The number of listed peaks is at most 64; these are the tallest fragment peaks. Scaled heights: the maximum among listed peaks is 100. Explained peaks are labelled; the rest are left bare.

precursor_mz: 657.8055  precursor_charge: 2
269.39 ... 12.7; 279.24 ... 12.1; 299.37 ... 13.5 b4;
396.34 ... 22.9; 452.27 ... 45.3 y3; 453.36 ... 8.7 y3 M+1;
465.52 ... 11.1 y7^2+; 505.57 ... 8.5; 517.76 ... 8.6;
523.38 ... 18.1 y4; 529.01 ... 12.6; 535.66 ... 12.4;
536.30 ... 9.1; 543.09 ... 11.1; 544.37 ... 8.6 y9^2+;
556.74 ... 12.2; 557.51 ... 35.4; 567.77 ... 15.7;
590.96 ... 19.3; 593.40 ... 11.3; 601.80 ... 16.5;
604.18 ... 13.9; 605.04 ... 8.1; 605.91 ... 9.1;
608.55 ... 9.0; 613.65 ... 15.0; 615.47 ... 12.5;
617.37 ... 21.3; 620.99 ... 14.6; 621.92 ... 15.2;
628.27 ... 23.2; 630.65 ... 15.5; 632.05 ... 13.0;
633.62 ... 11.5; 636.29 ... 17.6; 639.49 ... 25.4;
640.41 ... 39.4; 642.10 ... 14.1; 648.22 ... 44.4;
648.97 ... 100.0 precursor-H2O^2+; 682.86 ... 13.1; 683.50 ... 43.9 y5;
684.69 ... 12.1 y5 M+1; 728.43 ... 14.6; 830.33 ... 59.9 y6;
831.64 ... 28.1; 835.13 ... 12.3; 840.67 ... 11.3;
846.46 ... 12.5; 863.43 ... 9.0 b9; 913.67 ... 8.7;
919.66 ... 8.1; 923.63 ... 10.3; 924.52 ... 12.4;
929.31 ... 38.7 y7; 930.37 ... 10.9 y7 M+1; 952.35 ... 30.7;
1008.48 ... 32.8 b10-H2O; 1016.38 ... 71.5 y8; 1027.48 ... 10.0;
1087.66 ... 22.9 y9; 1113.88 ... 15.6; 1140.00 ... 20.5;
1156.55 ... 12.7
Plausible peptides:
1. AGVASVM[Oxidation]C[Carbamidomethyl]AYNR: 0.99
Modifications: oxidation on M7 and carbamidomethylation on C8
Chemical formula: C53H87N17O18S2
Monoisotopic mass: 1313.5856 Da
Error: +8.2 ppm
Backbone bonds with an ion: 7 of 11
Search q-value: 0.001
Source protein: beta-glucosidase (M408DRAFT_18815, A0A0C3BQT7)
Measured neutral mass: 1313.596 Da
Stretches of unproven order: A1-V3, Y10-R12

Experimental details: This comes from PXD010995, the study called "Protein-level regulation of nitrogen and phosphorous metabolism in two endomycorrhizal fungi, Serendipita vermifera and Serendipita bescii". Sample: Serendipita vermifera MAFF 305830. Experimental condition: method: 2D LC-MS/MS, LTQ Orbitrap. Digestion enzyme: trypsin. Fragments were measured at unit resolution, so match them within 0.5 m/z.